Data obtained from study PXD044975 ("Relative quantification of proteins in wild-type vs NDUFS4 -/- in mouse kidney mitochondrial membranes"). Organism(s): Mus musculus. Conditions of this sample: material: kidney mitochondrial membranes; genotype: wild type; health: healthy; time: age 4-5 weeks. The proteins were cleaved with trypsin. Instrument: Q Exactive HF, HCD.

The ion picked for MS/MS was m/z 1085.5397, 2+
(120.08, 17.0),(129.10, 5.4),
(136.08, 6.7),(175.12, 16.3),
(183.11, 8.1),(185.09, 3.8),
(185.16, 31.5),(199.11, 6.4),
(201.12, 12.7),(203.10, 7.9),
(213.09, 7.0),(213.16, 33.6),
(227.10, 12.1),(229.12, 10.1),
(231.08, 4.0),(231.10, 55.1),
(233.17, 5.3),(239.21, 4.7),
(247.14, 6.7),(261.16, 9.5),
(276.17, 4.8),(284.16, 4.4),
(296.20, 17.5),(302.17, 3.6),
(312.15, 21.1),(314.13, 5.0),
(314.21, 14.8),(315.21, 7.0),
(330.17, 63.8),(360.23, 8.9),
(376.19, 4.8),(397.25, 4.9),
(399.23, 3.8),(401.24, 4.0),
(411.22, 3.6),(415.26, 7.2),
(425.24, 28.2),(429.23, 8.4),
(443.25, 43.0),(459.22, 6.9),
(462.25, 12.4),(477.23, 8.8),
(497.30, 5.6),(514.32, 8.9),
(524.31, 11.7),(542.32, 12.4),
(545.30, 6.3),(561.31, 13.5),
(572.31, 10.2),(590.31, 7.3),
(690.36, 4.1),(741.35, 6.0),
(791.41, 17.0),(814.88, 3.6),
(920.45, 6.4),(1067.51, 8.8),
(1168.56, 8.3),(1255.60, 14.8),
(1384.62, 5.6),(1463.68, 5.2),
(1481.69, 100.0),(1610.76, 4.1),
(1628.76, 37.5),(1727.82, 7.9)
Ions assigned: {"175.12": "y(1) +R", "276.17": "y(2) +T", "462.25": "y(3) +W", "561.31": "y(4) +V", "690.36": "y(5) +E", "791.41": "y(6) +T", "920.45": "y(7) +E", "1067.51": "y(8) +F", "1168.56": "y(9) +T", "1255.60": "y(10) +S", "1384.62": "y(11) +E", "1481.69": "y(12) +P", "741.35": "y(12)^2", "1628.76": "y(13) +F", "814.88": "y(13)^2", "1727.82": "y(14) +V", "213.16": "b(2) +LV", "314.21": "b(3) +T", "443.25": "b(4) +E", "542.32": "b(5) +V", "1463.68": "y(12)-H2O", "1610.76": "y(13)-H2O", "296.20": "b(3)-H2O", "425.24": "b(4)-H2O", "524.31": "b(5)-H2O", "185.16": "a(2)", "415.26": "a(4)", "514.32": "a(5)", "183.11": "VT-H2O internal", "199.11": "PE-CO internal", "201.12": "VT internal", "203.10": "TE-CO internal", "213.09": "TE-H2O internal", "227.10": "PE internal", "229.12": "EV internal", "231.10": "TE internal", "247.14": "VF internal", "312.15": "VTE-H2O internal", "314.13": "PES internal", "330.17": "VTE internal", "376.19": "EVF internal", "429.23": "VTEV internal", "477.23": "TEVF internal", "120.08": "imm F"}
Top hit: LVTEVFPESTFETEVWTR [very strong]
Modifications: none; Matched intensity: 86%; Backbone bonds with an ion: 16 of 17; Stretches of unproven order: L1-V2